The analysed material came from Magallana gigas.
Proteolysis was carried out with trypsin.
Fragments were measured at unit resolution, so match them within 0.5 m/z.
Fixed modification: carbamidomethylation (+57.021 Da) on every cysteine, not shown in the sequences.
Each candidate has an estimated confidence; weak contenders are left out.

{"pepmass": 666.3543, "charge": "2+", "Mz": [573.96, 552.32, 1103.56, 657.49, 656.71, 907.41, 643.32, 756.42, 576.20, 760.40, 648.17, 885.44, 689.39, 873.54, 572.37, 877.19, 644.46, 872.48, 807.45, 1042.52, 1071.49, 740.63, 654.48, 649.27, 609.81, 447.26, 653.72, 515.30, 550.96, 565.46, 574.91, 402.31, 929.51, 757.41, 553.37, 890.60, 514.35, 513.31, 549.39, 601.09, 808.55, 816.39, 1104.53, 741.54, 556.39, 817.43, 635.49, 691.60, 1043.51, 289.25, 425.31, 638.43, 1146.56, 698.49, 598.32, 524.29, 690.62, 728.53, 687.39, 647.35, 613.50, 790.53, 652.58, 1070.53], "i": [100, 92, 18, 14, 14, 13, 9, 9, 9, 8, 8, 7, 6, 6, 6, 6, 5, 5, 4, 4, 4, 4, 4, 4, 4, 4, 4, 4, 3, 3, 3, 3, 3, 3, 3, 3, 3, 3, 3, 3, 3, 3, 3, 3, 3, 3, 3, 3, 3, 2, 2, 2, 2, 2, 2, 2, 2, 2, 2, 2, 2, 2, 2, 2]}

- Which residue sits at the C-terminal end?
  Lysine, i.e. K.

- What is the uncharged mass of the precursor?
  First m/z − 1.00728, then × 2: 1330.694 Da.

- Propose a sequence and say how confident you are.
  IDPVFALEWNK
How sure: firm, 99%

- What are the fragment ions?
  y(3) 447.26
y(4) 576.20
y(5) 689.39
y(6) 760.40
y(7) 907.41
y(9) 1103.56
y(9)²⁺ 552.32
y(10)²⁺ 609.81
b(4) 425.31
b(5) 572.37
b(6) 643.32
b(7) 756.42
b(8) 885.44
b(9) 1071.49
prec-H2O²⁺ 657.49
b(7) iso1 757.41
y(9) iso1 1104.53

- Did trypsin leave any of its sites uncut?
  None.

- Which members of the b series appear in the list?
  b4, b5, b6, b7, b8 and b9.

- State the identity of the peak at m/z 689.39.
  The ion y(5) gives the peak at m/z 689.39; it corresponds to the last 5 residues (LEWNK), charge 1+.